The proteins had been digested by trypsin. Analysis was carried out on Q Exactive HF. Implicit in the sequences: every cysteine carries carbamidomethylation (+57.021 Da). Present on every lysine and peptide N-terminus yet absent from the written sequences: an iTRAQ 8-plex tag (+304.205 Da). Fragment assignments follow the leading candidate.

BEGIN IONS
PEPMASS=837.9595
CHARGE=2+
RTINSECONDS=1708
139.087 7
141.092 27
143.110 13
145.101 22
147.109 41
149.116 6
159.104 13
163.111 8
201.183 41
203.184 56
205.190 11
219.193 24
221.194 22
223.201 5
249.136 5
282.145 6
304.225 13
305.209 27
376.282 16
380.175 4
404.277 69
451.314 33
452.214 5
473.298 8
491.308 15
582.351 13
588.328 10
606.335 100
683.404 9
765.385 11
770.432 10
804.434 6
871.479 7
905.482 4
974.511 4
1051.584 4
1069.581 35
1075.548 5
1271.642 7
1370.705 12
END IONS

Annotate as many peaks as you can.
606.335 b3; 404.277 b1; 1069.581 y7; 451.314 y1; 305.209 whole tag; 376.282 a1; 491.308 b2; 582.351 y2; 588.328 b3-H2O; 770.432 y4; 683.404 y3; 473.298 b2-H2O; 871.479 y5; 1271.642 y9; 804.434 b5; 1075.548 b8-H2O; 974.511 b7-H2O; 905.482 b6

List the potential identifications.
VSDPTTSTMK (secure)

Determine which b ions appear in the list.
b1, b2, b3, b5 and b6.